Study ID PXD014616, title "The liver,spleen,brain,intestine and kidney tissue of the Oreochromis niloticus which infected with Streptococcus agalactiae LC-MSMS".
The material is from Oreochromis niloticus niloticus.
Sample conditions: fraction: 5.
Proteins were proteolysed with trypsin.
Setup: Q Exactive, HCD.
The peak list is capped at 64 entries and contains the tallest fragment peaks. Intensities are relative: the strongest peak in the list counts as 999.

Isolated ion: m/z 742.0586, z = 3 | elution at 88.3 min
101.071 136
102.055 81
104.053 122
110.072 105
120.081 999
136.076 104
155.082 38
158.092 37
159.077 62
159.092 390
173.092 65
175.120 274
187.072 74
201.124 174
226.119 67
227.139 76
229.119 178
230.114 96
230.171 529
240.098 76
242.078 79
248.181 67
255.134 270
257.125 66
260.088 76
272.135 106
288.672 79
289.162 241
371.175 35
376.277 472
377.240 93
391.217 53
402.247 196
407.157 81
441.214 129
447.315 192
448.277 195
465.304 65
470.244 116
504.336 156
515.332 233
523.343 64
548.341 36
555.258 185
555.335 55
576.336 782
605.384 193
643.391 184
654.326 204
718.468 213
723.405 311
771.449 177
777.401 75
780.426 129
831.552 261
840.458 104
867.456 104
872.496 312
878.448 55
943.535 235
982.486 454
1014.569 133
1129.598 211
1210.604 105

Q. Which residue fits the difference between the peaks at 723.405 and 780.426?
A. Here the gap is 57.021, a match for glycine (G) with its residue mass of 57.021.

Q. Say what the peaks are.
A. {"175.120": "y1 +R", "289.162": "y2 +N", "402.247": "y3 +L", "515.332": "y4 +L", "643.391": "y5 +Q", "771.449": "y6 +Q", "872.496": "y7 +T", "943.535": "y8 +A", "1014.569": "y9 +A", "1129.598": "y10 +D", "377.240": "b1 +[TMT6plex]-F", "448.277": "b2 +A", "576.336": "b3 +Q", "723.405": "b4 +F", "780.426": "b5 +G", "867.456": "b6 +S", "982.486": "b7 +D", "1210.604": "b9 +LD", "158.092": "y1-NH3", "272.135": "y2-NH3", "548.341": "a3", "155.082": "int. AT-H2O", "159.077": "int. DA-CO", "173.092": "int. AT", "187.072": "int. DA", "201.124": "int. DL-CO", "229.119": "int. DL", "230.114": "int. TQ", "242.078": "int. GSD-H2O", "257.125": "int. QQ", "260.088": "int. GSD", "407.157": "int. FGSD", "101.071": "imm(Q)", "120.081": "imm(F)", "230.171": "cleaved tag"}

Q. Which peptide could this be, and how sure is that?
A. [TMT6plex]-FAQFGSDLDAATQQLLNR (0.99)

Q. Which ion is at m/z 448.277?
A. m/z 448.277: b2, the first 2 residues (FA), charge 1+.

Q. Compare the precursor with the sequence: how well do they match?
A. m/z (calc) = 742.0568; error = +2.4 ppm.

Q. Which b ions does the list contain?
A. b1, b2, b3, b4, b5, b6, b7 and b9.